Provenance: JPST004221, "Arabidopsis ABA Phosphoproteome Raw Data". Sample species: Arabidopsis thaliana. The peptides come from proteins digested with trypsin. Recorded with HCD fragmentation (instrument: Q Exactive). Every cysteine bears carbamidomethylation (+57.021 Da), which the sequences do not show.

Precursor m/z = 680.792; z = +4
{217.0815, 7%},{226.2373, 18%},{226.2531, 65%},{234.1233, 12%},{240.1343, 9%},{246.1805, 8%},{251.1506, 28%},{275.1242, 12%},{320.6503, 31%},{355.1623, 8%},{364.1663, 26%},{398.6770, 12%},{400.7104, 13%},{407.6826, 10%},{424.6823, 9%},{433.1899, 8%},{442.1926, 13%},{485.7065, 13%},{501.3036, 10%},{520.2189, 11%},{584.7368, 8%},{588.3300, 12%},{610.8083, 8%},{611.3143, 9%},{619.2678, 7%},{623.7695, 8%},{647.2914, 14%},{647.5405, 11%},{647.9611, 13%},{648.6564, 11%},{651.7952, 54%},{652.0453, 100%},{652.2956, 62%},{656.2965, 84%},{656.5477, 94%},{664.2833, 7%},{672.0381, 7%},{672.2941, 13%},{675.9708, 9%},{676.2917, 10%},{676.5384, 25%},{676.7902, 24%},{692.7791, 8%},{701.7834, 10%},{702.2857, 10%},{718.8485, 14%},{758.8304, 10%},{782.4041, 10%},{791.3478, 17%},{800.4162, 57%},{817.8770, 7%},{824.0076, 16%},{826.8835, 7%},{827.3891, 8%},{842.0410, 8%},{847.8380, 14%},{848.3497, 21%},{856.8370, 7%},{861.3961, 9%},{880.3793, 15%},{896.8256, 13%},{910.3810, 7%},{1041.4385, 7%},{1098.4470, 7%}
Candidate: IHHHDSSSS[Phospho]SESEYEKPDSPSAVK
Probability correct: 45%
Could also be: IHHHDSS[Phospho]SSSESEYEKPDSPSAVK - 15%; IHHHDSSS[Phospho]SSESEYEKPDSPSAVK - 15%; IHHHDS[Phospho]SSSSESEYEKPDSPSAVK - 10%
Too few site-determining ions to place the modification firmly.
Annotated peaks (best match):
{217.0815, 7%} [internal SE],{226.2373, 18%} [?],{226.2531, 65%} [?],{234.1233, 12%} [?],{240.1343, 9%} [?],{246.1805, 8%} [y2],{251.1506, 28%} [b2],{275.1242, 12%} [internal HH],{320.6503, 31%} [b5++],{355.1623, 8%} [b6-H2O++],{364.1663, 26%} [b6++],{398.6770, 12%} [b7-H2O++],{400.7104, 13%} [y8++],{407.6826, 10%} [b7++],{424.6823, 9%} [?],{433.1899, 8%} [?],{442.1926, 13%} [b8-H2O++],{485.7065, 13%} [b9-H3PO4++],{501.3036, 10%} [y5],{520.2189, 11%} [?],{584.7368, 8%} [?],{588.3300, 12%} [y6],{610.8083, 8%} [y11++],{611.3143, 9%} [y11++ isotope],{619.2678, 7%} [?],{623.7695, 8%} [?],{647.2914, 14%} [?],{647.5405, 11%} [?],{647.9611, 13%} [?],{648.6564, 11%} [?],{651.7952, 54%} [?],{652.0453, 100%} [?],{652.2956, 62%} [?],{656.2965, 84%} [precursor-H3PO4++++],{656.5477, 94%} [precursor-H3PO4++++ isotope],{664.2833, 7%} [?],{672.0381, 7%} [?],{672.2941, 13%} [?],{675.9708, 9%} [?],{676.2917, 10%} [precursor-H2O++++],{676.5384, 25%} [precursor-NH3++++],{676.7902, 24%} [precursor-NH3++++ isotope],{692.7791, 8%} [?],{701.7834, 10%} [b13-H3PO4++],{702.2857, 10%} [b13-H3PO4++ isotope],{718.8485, 14%} [y13++],{758.8304, 10%} [?],{782.4041, 10%} [y8-H2O],{791.3478, 17%} [?],{800.4162, 57%} [y8],{817.8770, 7%} [y15-H2O++],{824.0076, 16%} [y22+++],{826.8835, 7%} [y15++],{827.3891, 8%} [y15++ isotope],{842.0410, 8%} [?],{847.8380, 14%} [b15-H3PO4++],{848.3497, 21%} [?],{856.8370, 7%} [?],{861.3961, 9%} [y16-H3PO4++],{880.3793, 15%} [?],{896.8256, 13%} [b15++],{910.3810, 7%} [y16++],{1041.4385, 7%} [?],{1098.4470, 7%} [y20++]